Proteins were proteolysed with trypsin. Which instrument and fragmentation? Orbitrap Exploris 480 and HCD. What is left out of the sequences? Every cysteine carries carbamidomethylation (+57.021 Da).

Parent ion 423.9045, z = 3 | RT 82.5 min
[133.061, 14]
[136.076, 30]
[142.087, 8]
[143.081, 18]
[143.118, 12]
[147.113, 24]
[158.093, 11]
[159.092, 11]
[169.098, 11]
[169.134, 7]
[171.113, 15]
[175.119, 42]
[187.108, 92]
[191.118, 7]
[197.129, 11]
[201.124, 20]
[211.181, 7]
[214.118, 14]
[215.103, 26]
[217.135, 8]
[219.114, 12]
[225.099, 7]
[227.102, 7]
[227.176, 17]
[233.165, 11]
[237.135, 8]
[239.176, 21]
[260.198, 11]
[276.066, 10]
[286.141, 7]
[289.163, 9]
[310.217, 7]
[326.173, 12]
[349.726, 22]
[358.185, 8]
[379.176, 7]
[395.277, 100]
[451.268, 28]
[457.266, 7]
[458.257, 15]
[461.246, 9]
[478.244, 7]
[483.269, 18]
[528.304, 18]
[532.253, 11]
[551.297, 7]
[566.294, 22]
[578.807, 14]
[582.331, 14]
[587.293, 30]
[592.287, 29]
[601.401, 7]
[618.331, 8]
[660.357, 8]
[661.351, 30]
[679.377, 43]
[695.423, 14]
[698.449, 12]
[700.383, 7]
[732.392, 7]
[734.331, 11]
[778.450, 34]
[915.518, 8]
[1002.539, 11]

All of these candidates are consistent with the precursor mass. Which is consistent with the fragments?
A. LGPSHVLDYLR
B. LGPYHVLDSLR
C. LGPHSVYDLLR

A; LGPSHVLDYLR.

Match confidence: 99%
Fragment matches:
* 679.38 = y5
* 175.12 = y1
* 778.45 = y6
* 136.08 = imm. Y
* 451.27 = y3
* 566.29 = y4
* 458.26 = y7(2+)
* 171.11 = b2
* 578.81 = y10(2+)
* 143.12 = a2
* 158.09 = y1-NH3
* 1002.54 = y8
* 915.52 = y7